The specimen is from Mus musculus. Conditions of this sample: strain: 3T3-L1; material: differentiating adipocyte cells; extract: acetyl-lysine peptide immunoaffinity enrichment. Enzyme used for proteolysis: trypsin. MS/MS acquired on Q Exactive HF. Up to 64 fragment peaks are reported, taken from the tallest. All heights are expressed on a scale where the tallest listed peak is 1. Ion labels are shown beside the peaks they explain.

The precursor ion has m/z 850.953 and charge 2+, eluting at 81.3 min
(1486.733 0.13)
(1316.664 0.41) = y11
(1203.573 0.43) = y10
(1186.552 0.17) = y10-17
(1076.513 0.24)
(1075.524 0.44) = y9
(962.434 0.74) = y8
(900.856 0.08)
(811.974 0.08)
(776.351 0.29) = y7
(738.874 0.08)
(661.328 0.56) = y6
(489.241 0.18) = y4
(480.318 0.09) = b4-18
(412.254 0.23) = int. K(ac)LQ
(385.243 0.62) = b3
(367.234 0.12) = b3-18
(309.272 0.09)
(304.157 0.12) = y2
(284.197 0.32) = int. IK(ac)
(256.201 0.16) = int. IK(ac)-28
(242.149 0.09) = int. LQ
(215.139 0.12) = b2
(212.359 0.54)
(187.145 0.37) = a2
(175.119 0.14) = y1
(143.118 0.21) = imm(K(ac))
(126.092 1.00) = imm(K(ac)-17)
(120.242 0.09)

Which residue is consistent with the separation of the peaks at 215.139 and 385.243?
A residue mass of 170.106, that of lysine (K) with acetylation, matches the observed gap of 170.104.

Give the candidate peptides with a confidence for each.
TIK(ac)LQIWDTAGQER
Match confidence: very strong, 99%

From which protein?
Ras-related protein Rab-1A (Rab1a, P62821), residues 59 to 72; number of other genes with the same peptide: 1.